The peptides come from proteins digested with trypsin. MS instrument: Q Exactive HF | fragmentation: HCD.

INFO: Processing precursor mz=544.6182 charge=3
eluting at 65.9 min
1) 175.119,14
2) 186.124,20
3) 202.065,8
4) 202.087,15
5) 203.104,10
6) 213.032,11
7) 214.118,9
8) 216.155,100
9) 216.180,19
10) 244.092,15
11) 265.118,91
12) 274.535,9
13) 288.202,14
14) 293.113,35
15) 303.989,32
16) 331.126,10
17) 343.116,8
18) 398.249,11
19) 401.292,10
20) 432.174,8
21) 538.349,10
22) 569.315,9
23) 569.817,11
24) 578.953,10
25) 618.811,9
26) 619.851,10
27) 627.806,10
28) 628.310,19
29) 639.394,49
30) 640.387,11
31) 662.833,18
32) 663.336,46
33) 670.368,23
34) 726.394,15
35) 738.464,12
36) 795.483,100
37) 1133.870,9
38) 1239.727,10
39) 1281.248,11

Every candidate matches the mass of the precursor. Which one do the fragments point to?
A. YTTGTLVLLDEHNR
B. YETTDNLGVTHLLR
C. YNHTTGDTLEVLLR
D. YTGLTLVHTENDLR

Option: B; peptide: YETTDNLGVTHLLR.

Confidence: almost certain
Peak annotations: y1 = 175.119, int. TT = 203.104, a2 = 265.118, y2 = 288.202, b2 = 293.113, int. TDN = 331.126, y7(2+) = 398.249, y3 = 401.292, int. TTDN = 432.174, y4 = 538.349, y10(2+) = 569.315, y10(2+) iso1 = 569.817, y11(2+) = 619.851, y5 = 639.394, y12(2+) = 670.368, y6 = 738.464, y7 = 795.483